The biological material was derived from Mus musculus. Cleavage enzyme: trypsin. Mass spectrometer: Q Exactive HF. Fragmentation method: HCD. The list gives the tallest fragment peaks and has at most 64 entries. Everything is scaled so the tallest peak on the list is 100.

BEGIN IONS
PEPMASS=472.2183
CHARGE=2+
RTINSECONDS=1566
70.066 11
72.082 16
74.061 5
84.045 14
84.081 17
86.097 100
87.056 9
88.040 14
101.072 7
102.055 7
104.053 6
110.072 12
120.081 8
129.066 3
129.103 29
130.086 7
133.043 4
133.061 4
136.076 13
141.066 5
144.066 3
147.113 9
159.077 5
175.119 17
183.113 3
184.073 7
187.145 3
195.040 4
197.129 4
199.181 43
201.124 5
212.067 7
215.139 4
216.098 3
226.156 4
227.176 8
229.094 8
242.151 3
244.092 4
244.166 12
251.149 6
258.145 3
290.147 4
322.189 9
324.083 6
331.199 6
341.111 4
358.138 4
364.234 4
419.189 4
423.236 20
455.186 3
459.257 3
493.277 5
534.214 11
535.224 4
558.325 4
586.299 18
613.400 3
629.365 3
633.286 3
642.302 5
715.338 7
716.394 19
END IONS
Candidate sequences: {"NNEYTFR": "near certain"}
Calculated monoisotopic mass: 942.4195 Da
Precursor mass error: +2.6 ppm
Share of listed intensity explained: 25%
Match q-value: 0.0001
Annotation:
74.061,imm. T
84.045,imm. E-18
87.056,a1
102.055,imm. E
120.081,imm. F
136.076,imm. Y
175.119,y1
212.067,b2-17
229.094,b2
322.189,y2
341.111,b3-17
358.138,b3
423.236,y3
586.299,y4
715.338,y5
Probably co-isolated: LISAVQSPK (2+), giving y1 147.113, b2 227.176, y2 244.166, y3 331.199, y4 459.257, y5 558.325, y6 629.365, y7 716.394